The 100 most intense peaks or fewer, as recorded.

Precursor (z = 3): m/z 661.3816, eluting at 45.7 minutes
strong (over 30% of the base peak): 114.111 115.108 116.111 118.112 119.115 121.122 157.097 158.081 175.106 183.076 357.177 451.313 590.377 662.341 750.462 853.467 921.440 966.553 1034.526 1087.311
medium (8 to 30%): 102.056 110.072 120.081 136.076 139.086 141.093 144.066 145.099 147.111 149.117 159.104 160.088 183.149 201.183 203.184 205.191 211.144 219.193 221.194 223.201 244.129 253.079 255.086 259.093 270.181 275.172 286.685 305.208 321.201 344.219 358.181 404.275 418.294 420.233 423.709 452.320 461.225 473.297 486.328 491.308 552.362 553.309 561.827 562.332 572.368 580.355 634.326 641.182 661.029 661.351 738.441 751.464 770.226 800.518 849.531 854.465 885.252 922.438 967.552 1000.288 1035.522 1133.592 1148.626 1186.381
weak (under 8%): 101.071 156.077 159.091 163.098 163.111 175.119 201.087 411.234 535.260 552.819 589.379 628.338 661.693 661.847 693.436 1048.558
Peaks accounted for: y1 (451.313); y2 (580.355); y3 (693.436); y4 (750.462); y5 (849.531); b1 (420.233); b2 (535.260); b3 (634.326); b6 (921.440); b7 (1034.526); b8 (1133.592); intact tag (305.208); reporter ion (114.111); reporter ion (115.108); reporter ion (116.111); reporter ion (118.112); reporter ion (119.115); reporter ion (121.122); y1 M+1 (452.320); y4 M+1 (751.464); b6 M+1 (922.438); b7 M+1 (1035.522)
Peptide: (itraq8)-DDVTEGLVVGLEK(itraq8)
Assignment confidence: 0.99
Close rivals: none close
Formula: C73[13C]14H148N20[15N]2O29 | Calculated mass: 1981.1193 Da | Intensity explained: 30% | Cleavages seen: 10 of 12 | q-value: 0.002 | Measured neutral mass: 1981.123 Da

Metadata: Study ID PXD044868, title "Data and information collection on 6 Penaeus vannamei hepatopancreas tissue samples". Sample: Penaeus vannamei. Conditions of this sample: material: hepatopancreas; treatment: white spot syndrome virus infection; time: 12 h post infection. Digested with trypsin. For these measurements the instrument was Q Exactive HF.